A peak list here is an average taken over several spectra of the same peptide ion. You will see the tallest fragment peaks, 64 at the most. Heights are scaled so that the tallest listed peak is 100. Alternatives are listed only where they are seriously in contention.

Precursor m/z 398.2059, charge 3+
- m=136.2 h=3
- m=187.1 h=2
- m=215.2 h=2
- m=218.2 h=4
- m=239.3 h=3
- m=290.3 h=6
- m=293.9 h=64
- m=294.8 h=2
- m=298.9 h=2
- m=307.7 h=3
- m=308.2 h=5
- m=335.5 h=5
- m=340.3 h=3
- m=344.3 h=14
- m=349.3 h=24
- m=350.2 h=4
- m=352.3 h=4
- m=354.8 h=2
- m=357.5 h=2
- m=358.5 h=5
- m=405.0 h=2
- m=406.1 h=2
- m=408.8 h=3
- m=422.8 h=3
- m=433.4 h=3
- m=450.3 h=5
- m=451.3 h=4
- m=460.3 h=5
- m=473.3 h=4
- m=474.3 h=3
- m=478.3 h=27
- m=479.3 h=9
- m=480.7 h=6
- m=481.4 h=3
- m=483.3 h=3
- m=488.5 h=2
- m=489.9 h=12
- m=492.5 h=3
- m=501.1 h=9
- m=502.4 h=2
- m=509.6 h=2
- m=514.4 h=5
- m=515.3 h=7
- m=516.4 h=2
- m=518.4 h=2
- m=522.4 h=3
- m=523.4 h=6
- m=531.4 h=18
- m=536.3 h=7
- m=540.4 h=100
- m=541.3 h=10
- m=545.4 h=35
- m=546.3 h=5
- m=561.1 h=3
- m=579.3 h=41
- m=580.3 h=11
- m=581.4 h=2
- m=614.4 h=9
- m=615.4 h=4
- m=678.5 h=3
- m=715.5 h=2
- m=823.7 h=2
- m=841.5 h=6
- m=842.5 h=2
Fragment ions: y2 at 218.2; y3 at 349.3; y4 at 478.3; y5 at 579.3; y5^2 at 290.3; y6 at 678.5; y7 at 841.5; y8^2 at 489.9; y9^2 at 540.4; b2 at 215.2; b3 at 352.3; b4 at 515.3; b5 at 614.4; b5^2 at 307.7; b6 at 715.5; b7^2 at 422.8; y4-H2O at 460.3; y9-H2O^2 at 531.4; imm. Y at 136.2; y3 iso1 at 350.2; y4 iso1 at 479.3; b4 iso1 at 516.4; y5 iso1 at 580.3; b5 iso1 at 615.4; y7 iso1 at 842.5
Candidate sequences: {"LTHYVTEMAK": "99%"}
Calculated monoisotopic mass: 1191.5958 Da | Share of listed intensity explained: 56% | Order not fixed by the main ion series: A9-K10

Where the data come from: Sampled organism(s): Schizosaccharomyces pombe. Precursor fragmentation: CID. Fragment tolerance: 0.5 m/z.